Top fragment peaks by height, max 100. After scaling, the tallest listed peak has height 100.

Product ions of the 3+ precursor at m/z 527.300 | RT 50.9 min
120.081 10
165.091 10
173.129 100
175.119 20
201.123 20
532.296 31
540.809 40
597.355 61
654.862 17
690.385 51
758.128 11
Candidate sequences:
1. SLADLPPLREALER (90%)
Modified residues: none | Chemical formula: C69H118N20O22 | Calculated mass: 1578.8730 Da | Share of listed intensity explained: 92% | Cleavages seen: 5 of 13 | From protein: Ribosomal RNA small subunit methyltransferase A (rsmA, A0A0H3C862) | Order taken from the database: S1-L2, P6-E13
Peaks accounted for:
m/z 173.129: a2
m/z 175.119: y1
m/z 201.123: b2
m/z 532.296: y9-17(2+)
m/z 540.809: y9(2+)
m/z 597.355: y10(2+)
m/z 654.862: y11(2+)
m/z 690.385: y12(2+)

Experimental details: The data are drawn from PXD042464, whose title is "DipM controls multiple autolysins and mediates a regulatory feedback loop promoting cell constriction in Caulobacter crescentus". Source organism: Caulobacter vibrioides. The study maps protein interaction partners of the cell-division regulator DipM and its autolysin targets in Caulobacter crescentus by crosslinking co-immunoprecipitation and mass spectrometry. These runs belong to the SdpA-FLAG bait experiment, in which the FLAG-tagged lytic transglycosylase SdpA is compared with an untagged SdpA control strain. The sample: strain: NA1000 derivative; material: cells; extract: anti-FLAG co-immunoprecipitation after formaldehyde crosslinking. Proteins were proteolysed with trypsin. Spectra from Q Exactive Plus, fragmentation method HCD.